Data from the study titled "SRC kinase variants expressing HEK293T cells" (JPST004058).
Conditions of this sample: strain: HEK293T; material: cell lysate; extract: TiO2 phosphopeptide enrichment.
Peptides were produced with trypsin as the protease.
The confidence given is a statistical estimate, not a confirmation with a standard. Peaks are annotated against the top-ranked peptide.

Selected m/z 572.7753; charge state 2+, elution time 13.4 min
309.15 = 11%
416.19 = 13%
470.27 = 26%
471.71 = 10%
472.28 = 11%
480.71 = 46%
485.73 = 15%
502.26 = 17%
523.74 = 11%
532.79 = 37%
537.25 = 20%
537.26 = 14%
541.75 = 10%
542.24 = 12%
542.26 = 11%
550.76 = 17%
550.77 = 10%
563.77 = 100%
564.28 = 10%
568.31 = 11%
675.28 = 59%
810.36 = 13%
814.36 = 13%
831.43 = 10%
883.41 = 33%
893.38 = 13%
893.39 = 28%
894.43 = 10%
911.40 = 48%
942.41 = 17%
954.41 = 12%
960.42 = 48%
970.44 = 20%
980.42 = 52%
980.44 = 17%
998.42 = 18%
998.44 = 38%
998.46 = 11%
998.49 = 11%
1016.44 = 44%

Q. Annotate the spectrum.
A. 675.28: y5, 416.19: y6++ +R, 960.42: y7 +E, 480.71: y7++, 537.25: y8++ +L, 470.27: b4, 810.36: b6 +PY[Phospho], 911.40: b7 +T, 998.44: b8 +S, 942.41: y7-H2O, 471.71: y7-H2O++, 893.39: b7-H2O, 980.42: b8-H2O, 883.41: a7, 970.44: a8, 563.77: prec-H2O++

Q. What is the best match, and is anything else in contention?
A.
  ALERPY[Phospho]TSK: 0.99